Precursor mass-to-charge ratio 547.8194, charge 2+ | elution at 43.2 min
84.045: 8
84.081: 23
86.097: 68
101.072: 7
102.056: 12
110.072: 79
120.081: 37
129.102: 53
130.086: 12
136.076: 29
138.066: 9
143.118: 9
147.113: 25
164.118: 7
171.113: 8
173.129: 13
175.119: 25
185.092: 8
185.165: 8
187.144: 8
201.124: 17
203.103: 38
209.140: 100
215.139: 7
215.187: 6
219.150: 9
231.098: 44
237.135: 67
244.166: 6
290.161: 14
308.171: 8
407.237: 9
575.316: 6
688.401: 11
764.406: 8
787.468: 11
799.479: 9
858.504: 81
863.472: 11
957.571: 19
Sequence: HVAVLSELAR (0.99)
Modified residues: none
Formula: C48H83N15O14
Theoretical neutral mass: 1093.6244 Da
Error: -0.1 ppm
Explained intensity: 61%
Bonds covered: 6 of 9
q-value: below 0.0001
Protein's organism: Ectocarpus siliculosus
Precursor neutral mass: 1093.624 Da
Order not fixed by the main ion series: S6-A9
Assigned peaks: 175.119 [y1], 575.316 [y5], 688.401 [y6], 787.468 [y7], 858.504 [y8], 957.571 [y9], 237.135 [b2], 308.171 [b3], 407.237 [b4], 290.161 [b3-H2O], 209.140 [a2], 143.118 [int VA-CO], 171.113 [int VA], 173.129 [int LS-CO], 201.124 [int LS], 84.045 [immonium E-H2O], 86.097 [immonium L/I], 102.056 [immonium E], 110.072 [immonium H]

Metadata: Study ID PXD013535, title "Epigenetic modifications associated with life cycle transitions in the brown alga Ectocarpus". This one is from Ectocarpus siliculosus. Recorded for this sample: strain: Ec32; material: histones from isolated nuclei; extract: acid-extracted histones, SDS-PAGE gel band, protease digest. enzyme=trypsin. Recorded with HCD fragmentation (instrument: Q Exactive HF-X).